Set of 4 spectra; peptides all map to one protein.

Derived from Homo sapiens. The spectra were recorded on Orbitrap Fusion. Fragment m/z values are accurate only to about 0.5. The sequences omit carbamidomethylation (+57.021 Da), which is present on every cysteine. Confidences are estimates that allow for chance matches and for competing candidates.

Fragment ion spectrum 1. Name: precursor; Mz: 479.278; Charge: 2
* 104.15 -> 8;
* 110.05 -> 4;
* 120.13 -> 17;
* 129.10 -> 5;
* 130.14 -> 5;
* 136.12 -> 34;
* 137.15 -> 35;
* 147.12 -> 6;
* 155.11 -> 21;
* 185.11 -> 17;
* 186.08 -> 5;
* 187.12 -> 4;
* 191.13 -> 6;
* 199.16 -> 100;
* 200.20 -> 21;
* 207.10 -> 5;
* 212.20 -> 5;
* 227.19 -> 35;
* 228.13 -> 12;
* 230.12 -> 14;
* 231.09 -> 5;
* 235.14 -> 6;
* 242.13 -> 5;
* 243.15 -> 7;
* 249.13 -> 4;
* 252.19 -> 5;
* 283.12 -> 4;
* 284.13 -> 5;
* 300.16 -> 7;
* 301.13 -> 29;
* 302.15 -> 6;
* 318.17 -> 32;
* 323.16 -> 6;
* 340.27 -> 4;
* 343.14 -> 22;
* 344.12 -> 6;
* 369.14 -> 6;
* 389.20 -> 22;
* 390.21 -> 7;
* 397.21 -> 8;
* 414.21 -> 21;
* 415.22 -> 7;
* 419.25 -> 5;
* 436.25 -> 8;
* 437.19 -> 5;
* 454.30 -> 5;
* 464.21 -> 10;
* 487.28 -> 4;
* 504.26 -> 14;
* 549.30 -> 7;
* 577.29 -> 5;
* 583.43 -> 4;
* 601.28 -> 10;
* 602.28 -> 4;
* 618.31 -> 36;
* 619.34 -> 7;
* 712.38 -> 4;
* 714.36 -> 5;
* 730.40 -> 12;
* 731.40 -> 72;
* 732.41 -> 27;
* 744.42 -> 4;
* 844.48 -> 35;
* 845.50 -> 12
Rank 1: ILINDAYK[Label:13C(6)15N(2)] (99%)
Peak assignments:
136.12  Y immonium
137.15  y1-H2O
155.11  y1
199.16  a2
227.19  b2
300.16  y2-H2O
301.13  y2-NH3
318.17  y2
340.27  b3
389.20  y3
390.21  y3 isotope
436.25  b4-H2O
454.30  b4
487.28  y4-NH3
504.26  y4
601.28  y5-NH3
602.28  y5-NH3 isotope
618.31  y5
619.34  y5 isotope
714.36  y6-NH3
731.40  y6
732.41  y6 isotope
844.48  y7
845.50  y7 isotope

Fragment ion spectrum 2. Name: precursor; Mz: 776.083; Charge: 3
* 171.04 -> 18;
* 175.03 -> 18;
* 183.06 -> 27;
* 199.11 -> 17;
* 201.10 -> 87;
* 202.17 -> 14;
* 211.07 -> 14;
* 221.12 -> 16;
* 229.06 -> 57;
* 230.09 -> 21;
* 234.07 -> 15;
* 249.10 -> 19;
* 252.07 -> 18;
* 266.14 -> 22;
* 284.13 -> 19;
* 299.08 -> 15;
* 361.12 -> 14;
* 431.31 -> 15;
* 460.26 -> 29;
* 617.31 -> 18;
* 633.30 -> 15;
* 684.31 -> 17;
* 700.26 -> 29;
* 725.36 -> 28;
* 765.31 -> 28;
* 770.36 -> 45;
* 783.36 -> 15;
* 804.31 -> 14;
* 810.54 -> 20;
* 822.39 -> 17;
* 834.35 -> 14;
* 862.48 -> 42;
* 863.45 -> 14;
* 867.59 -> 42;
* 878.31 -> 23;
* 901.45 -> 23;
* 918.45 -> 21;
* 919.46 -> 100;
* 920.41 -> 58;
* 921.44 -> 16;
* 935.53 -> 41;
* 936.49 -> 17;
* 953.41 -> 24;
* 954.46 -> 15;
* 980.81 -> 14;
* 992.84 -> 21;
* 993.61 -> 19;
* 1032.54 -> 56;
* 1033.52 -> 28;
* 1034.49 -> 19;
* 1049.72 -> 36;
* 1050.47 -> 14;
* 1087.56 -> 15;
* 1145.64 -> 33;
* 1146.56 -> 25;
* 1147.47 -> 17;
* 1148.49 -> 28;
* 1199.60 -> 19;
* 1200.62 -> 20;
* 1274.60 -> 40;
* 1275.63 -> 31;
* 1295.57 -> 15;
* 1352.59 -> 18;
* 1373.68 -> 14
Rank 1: EVLDK[Label:13C(6)15N(2)]NDMVELLGPR[Label:13C(6)15N(4)]PFAEK[Label:13C(6)15N(2)] (99%)
Peak assignments:
201.10  a2
211.07  b2-H2O
229.06  b2
266.14  y2-H2O
284.13  y2
460.26  y8^2+
700.26  y18^3+
765.31  y6
770.36  precursor-H2O^3+
804.31  b7-H2O
810.54  y14^2+
822.39  b7
862.48  y7
863.45  y7 isotope
867.59  y15^2+
901.45  y8-H2O
919.46  y8
920.41  y8 isotope
935.53  y16^2+
953.41  b8
954.46  b8 isotope
992.84  y17^2+
1032.54  y9
1033.52  y9 isotope
1049.72  y18^2+
1145.64  y10
1146.56  y10 isotope
1274.60  y11
1275.63  y11 isotope
1373.68  y12

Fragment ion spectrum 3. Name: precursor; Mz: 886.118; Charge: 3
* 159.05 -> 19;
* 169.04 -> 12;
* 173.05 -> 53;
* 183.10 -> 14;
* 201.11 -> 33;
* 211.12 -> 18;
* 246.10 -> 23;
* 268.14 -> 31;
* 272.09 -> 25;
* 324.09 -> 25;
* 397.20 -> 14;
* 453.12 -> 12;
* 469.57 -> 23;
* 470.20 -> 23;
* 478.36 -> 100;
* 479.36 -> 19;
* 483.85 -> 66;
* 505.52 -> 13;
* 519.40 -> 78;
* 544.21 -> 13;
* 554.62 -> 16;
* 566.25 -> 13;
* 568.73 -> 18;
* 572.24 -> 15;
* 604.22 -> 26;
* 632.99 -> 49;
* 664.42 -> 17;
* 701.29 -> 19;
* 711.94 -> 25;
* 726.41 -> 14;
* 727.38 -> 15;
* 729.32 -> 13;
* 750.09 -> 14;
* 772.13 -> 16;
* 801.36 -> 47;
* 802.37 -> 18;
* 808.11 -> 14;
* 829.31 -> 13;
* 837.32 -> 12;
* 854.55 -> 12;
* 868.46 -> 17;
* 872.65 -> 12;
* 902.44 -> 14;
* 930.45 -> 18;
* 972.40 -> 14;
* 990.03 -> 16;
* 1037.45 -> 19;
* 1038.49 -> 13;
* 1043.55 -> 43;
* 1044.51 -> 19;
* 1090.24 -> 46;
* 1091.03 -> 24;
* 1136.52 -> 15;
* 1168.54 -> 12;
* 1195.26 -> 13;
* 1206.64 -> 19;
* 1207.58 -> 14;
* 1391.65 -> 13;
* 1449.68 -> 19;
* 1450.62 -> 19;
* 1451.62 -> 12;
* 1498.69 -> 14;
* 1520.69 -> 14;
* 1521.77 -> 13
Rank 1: TVAYHEAGHAVAGWYLEHADPLLK[Label:13C(6)15N(2)] (99%)
Peak assignments:
159.05  W immonium
173.05  a2
183.10  b2-H2O
201.11  b2
268.14  y2
272.09  b3
478.36  y4
479.36  y4 isotope
483.85  b9^2+ or y12^3+
519.40  b10^2+
544.21  a5
568.73  b11^2+
572.24  b5
632.99  b13^2+
664.42  y6
701.29  b6
801.36  y7
802.37  y7 isotope
829.31  b8
930.45  y8
1037.45  b10
1038.49  b10 isotope
1043.55  y9
1044.51  y9 isotope
1090.24  b20^2+
1136.52  b11
1195.26  b22^2+
1206.64  y10
1449.68  y12
1450.62  b14
1451.62  b14 isotope
1520.69  y13
1521.77  y13 isotope

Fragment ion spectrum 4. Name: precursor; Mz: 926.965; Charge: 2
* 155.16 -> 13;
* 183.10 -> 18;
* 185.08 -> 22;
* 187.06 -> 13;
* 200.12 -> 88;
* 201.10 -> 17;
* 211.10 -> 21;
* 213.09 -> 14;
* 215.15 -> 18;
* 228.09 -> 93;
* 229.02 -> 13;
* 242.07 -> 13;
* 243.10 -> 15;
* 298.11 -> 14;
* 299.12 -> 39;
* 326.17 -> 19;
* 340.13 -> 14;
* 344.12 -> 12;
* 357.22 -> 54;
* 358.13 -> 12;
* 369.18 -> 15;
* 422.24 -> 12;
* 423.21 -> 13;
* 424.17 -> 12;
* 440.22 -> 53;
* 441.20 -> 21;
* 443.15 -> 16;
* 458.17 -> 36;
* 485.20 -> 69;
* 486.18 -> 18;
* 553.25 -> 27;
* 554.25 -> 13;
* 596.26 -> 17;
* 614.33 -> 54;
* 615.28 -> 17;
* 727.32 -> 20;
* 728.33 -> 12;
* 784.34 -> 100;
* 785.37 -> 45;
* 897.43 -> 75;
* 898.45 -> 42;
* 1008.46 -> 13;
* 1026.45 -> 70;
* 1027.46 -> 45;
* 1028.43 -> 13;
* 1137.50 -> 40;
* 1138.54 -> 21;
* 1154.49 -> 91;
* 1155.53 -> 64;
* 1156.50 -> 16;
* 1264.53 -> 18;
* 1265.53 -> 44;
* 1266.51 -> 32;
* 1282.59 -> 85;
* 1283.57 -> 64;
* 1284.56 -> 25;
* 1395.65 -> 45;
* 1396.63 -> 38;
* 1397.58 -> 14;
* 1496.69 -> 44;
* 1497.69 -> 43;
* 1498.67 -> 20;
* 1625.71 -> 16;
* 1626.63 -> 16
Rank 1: NLETLQQELGIEGENR[Label:13C(6)15N(4)] (99%)
Peak assignments:
185.08  y1
200.12  a2
211.10  b2-NH3
228.09  b2
299.12  y2
340.13  b3-NH3
357.22  b3
358.13  b3 isotope
440.22  b4-H2O or y8-H2O^2+
458.17  b4
485.20  y4
486.18  y4 isotope
553.25  b5-H2O
596.26  y5-H2O
614.33  y5
615.28  y5 isotope
727.32  y6
728.33  y6 isotope
784.34  y7
785.37  y7 isotope
897.43  y8
898.45  y8 isotope
1008.46  y9-H2O
1026.45  y9
1027.46  y9 isotope
1137.50  y10-NH3
1138.54  y10-NH3 isotope
1154.49  y10
1155.53  y10 isotope
1264.53  y11-H2O
1282.59  y11
1283.57  y11 isotope
1395.65  y12
1396.63  y12 isotope
1496.69  y13
1497.69  y13 isotope
1625.71  y14
1626.63  y14 isotope

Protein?
Mitochondrial inner membrane m-AAA protease component AFG3L2 (AFG3L2, Q9Y4W6).

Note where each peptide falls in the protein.
NLETLQQELGIEGENR (225-240), TVAYHEAGHAVAGWYLEHADPLLK (570-593), ILINDAYK (703-710), EVLDKNDMVELLGPRPFAEK (734-753).

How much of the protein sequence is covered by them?
Covered: 68 of 797 residues = 9%.